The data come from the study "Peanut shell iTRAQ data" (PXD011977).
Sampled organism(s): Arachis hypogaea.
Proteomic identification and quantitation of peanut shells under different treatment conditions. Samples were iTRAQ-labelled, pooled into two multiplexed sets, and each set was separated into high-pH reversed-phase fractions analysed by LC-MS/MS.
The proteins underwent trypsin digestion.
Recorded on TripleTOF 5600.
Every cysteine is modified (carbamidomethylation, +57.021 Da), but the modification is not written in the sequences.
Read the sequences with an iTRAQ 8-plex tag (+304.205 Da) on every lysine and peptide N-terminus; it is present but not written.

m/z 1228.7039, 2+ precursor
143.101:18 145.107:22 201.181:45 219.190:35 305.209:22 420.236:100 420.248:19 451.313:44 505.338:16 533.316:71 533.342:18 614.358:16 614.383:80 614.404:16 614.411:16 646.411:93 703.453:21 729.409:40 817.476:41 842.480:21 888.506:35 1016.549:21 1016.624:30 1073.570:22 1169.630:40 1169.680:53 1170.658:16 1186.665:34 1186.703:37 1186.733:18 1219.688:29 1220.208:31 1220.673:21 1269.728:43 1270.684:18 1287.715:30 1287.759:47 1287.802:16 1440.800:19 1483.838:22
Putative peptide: DLIGNAQGLTPVMLDYK, very high
Intensity explained: 63% | Protein: Phosphoserine aminotransferase (Ahy_Scaffold1g107191, A0A444WUY4) | Location: 273-289 | Order not fixed by the main ion series: G4-N5, P11-V12
Annotation:
143.101 18 ?
145.107 22 ?
201.181 45 ?
219.190 35 ?
305.209 22 intact tag
420.236 100 b1
420.248 19 ?
451.313 44 y1
505.338 16 a2
533.316 71 b2
533.342 18 ?
614.358 16 ?
614.383 80 y2
614.404 16 ?
614.411 16 ?
646.411 93 b3
703.453 21 ?
729.409 40 y3
817.476 41 b5
842.480 21 y4
888.506 35 b6
1016.549 21 b7
1016.624 30 ?
1073.570 22 b8
1169.630 40 b9-17
1169.680 53 ?
1170.658 16 ?
1186.665 34 b9
1186.703 37 ?
1186.733 18 ?
1219.688 29 precursor-18^2
1220.208 31 ?
1220.673 21 ?
1269.728 43 b10-18
1270.684 18 y8
1287.715 30 b10
1287.759 47 ?
1287.802 16 ?
1440.800 19 y10
1483.838 22 b12